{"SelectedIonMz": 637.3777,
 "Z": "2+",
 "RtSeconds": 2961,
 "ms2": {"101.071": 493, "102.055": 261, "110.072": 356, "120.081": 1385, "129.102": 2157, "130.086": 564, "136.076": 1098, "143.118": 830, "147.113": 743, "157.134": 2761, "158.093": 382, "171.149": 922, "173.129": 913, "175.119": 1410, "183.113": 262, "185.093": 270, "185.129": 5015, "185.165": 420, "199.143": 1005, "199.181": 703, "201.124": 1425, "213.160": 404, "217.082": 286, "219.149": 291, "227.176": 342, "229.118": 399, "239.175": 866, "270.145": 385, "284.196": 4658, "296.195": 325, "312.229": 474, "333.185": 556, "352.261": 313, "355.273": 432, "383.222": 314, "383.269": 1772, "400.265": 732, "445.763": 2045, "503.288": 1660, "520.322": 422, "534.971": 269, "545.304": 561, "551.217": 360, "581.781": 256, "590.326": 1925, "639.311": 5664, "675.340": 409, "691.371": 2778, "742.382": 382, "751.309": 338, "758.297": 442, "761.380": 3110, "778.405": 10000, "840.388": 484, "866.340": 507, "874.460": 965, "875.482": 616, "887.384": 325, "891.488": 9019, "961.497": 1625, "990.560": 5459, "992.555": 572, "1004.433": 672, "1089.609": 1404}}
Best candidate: AIVVLSTSGLSAR
Estimated confidence: very high
Mods: none
Formula: C55H100N16O18
Matched intensity: 65%
Bond coverage: 9 of 12
Protein match: Pyruvate kinase (CDC19, P46614)
Species: Candida albicans
Residues whose order the peaks leave open: A1-I2, G9-L10, S11-A12
Ion assignments: y1 +R at 175.119, y3 +SA at 333.185, y5 +GL at 503.288, y6 +S at 590.326, y7 +T at 691.371, y8 +S at 778.405, y9 +L at 891.488, y10 +V at 990.560, b2 +AI at 185.129, b3 +V at 284.196, b4 +V at 383.269, y1-17 at 158.093, y8-17 at 761.380, y9-17 at 874.460, a2 at 157.134, internal VV-28 at 171.149, internal LS-28 at 173.129, internal LS-18 at 183.113, internal IV-28 at 185.165, internal VV at 199.143, internal LS at 201.124, internal IV at 213.160, internal IVV at 312.229

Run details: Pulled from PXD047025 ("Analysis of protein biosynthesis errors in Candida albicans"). Sample species: Candida albicans. The study develops mass spectrometry and bioinformatics pipelines to detect low-level amino acid misincorporation across the Candida albicans proteome. It compares a wild-type strain with an engineered strain that misincorporates leucine at high levels at CUG codons. Each lysate was split into 8 gel fractions, and the fractions were reinjected using exclusion lists. Recorded for this sample: strain: T0; genotype: wild type; material: cells; medium: YPD; time: exponential phase (OD 1.0-1.5). The digestion used trypsin. Acquisition instrument: Q Exactive.